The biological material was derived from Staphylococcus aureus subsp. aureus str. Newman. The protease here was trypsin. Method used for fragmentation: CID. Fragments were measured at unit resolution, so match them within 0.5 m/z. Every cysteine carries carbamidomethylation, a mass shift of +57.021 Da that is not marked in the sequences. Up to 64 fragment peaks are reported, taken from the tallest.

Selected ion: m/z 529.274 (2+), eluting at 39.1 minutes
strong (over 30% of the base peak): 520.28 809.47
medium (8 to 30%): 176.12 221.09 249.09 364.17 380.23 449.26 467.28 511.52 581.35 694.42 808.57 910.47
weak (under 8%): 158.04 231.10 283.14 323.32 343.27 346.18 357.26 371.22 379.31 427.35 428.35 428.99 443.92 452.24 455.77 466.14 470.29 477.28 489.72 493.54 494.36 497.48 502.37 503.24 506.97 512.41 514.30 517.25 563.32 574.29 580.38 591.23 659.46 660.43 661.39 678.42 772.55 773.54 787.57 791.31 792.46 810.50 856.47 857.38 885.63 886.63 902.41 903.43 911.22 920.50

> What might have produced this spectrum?
FTDLNSPQK[+8.0142]
Probability: 0.99

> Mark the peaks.
809.47 [y7] | 520.28 [precursor-H2O²⁺] | 581.35 [y5] | 249.09 [b2] | 467.28 [y4] | 694.42 [y6] | 221.09 [a2] | 380.23 [y3] | 910.47 [y8] | 449.26 [y4-H2O or a4] | 364.17 [b3] | 591.23 [b5] | 477.28 [b4] | 903.43 [b8] | 346.18 [b3-H2O] | 455.77 [y8²⁺] | 661.39 [b6-NH3] | 574.29 [b5-NH3] | 678.42 [b6] | 231.10 [b2-H2O] | 283.14 [y2] | 810.50 [y7+i]

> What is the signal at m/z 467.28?
Peak m/z 467.28 -> y4: the last 4 residues (SPQK), charge 1+.